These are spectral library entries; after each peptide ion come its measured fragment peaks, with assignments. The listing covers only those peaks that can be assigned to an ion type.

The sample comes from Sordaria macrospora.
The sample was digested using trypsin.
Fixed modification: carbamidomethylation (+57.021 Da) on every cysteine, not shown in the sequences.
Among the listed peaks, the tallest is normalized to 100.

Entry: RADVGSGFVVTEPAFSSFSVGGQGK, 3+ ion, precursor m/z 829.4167
204.134 <4> (y2) | 213.086 <2> (internal TE-H2O) | 231.097 <3> (internal TE) | 235.107 <2> (internal FS)
316.165 <5> (internal PAF) | 332.196 <5> (y3) | 343.172 <4> (b3) | 389.214 <4> (y4)
395.697 <5> (b8++) | 403.194 <3> (internal PAFS) | 445.231 <9> (b9++) | 446.235 <19> (y5)
490.230 <2> (internal PAFSS) | 536.283 <5> (b11-H2O++) | 545.298 <9> (y6) | 600.799 <2> (b12-H2O++)
632.337 <15> (y7) | 634.818 <12> (y13++) | 643.315 <12> (b7) | 762.394 <4> (a8)
779.405 <12> (y8) | 790.383 <50> (b8) | 861.458 <12> (a9) | 866.434 <16> (y9)
889.453 <65> (b9) | 953.466 <30> (y10) | 960.524 <11> (a10) | 988.520 <29> (b10)
1071.556 <11> (b11-H2O) | 1089.568 <9> (b11) | 1100.535 <28> (y11) | 1190.617 <12> (a12)
1218.612 <60> (b12) | 1268.624 <100> (y13) | 1386.706 <5> (b14) | 1397.670 <7> (y14)
1498.721 <9> (y15)
Conf.: near certain

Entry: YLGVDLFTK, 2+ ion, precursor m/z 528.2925
84.081 <1> (K-NH3 immonium) | 86.097 <19> (L/I immonium) | 120.081 <2> (F immonium) | 129.102 <4> (y1-H2O)
136.076 <100> (Y immonium) | 147.113 <3> (y1) | 157.097 <2> (internal GV) | 229.118 <1> (internal DL)
230.149 <2> (y2-H2O) | 248.160 <11> (y2) | 249.159 <80> (a2) | 272.124 <9> (internal GVD)
277.154 <10> (b2) | 334.177 <4> (b3) | 376.186 <1> (internal DLF) | 385.207 <9> (internal LGVD)
395.228 <13> (y3) | 508.314 <8> (y4) | 623.339 <9> (y5) | 722.405 <3> (y6)
761.414 <3> (y7-H2O) | 779.432 <60> (y7) | 892.515 <8> (y8)
Conf.: near certain

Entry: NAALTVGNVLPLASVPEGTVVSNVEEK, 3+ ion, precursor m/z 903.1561
199.108 <3> (internal PE-CO) | 211.144 <4> (internal LP) | 227.102 <3> (internal PE) | 229.129 <1> (a3)
257.125 <8> (b3) | 271.140 <1> (internal VGN) | 276.155 <1> (y2) | 282.181 <4> (internal PLA)
284.123 <3> (internal PEG) | 369.215 <2> (internal PLAS) | 385.173 <2> (internal PEGT) | 387.186 <1> (y3-H2O)
405.197 <1> (y3) | 453.245 <4> (b5-H2O) | 471.255 <3> (b5) | 484.238 <2> (internal PEGTV)
552.314 <7> (b6-H2O) | 570.321 <2> (b6) | 583.308 <2> (internal PEGTVV) | 618.300 <2> (y5)
705.341 <12> (y6) | 741.384 <2> (b8) | 804.408 <15> (y7) | 822.448 <3> (b9-H2O)
823.437 <6> (b9-NH3) | 840.457 <11> (b9) | 935.529 <4> (b10-H2O) | 936.522 <9> (b10-NH3)
953.539 <12> (b10) | 1004.515 <3> (y9) | 1050.593 <1> (b11) | 1061.550 <11> (y10)
1190.580 <4> (y11) | 1269.638 <8> (y12-H2O) | 1270.625 <5> (y12-NH3) | 1287.635 <100> (y12)
1473.729 <2> (y14) | 1754.902 <2> (y17)
Conf.: near certain

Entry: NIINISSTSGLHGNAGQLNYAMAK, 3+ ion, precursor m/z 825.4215
200.139 <100> (a2) | 211.107 <2> (b2-NH3) | 218.149 <8> (y2) | 228.134 <66> (b2)
341.218 <19> (b3) | 349.192 <10> (y3) | 420.226 <9> (y4) | 438.234 <1> (b4-NH3)
455.260 <9> (b4) | 551.317 <1> (b5-NH3) | 568.346 <4> (b5) | 583.290 <7> (y5)
639.321 <1> (b13-NH3++) | 687.841 <8> (y13++) | 697.337 <5> (y6) | 810.410 <4> (y7)
910.433 <3> (y18++) | 945.457 <4> (y19-NH3++) | 953.957 <9> (y19++) | 995.497 <5> (y9)
1010.506 <9> (y20++) | 1066.532 <6> (y10) | 1180.574 <7> (y11) | 1237.592 <16> (y12)
1374.656 <24> (y13) | 1631.777 <5> (y16) | 2117.014 <10> (y21-NH3) | 2134.026 <34> (y21)
2230.063 <8> (y22-NH3)
Conf.: near certain

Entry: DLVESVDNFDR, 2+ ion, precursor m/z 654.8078
175.119 <17> (y1) | 185.165 <2> (internal LV-CO) | 201.123 <88> (a2) | 213.160 <1> (internal LV)
229.118 <100> (b2) | 230.078 <1> (internal DN) | 290.146 <3> (y2) | 298.139 <4> (internal VES-H2O)
316.150 <4> (internal VES) | 328.186 <16> (b3) | 437.215 <3> (y3) | 457.231 <2> (b4)
526.251 <1> (b5-H2O) | 531.750 <1> (y9-H2O++) | 534.229 <2> (y4-NH3) | 551.258 <28> (y4)
649.253 <2> (y5-NH3) | 666.284 <29> (y5) | 765.354 <20> (y6) | 852.386 <74> (y7)
963.421 <23> (y8-H2O) | 964.398 <2> (y8-NH3) | 981.431 <79> (y8) | 1080.498 <24> (y9)
Conf.: near certain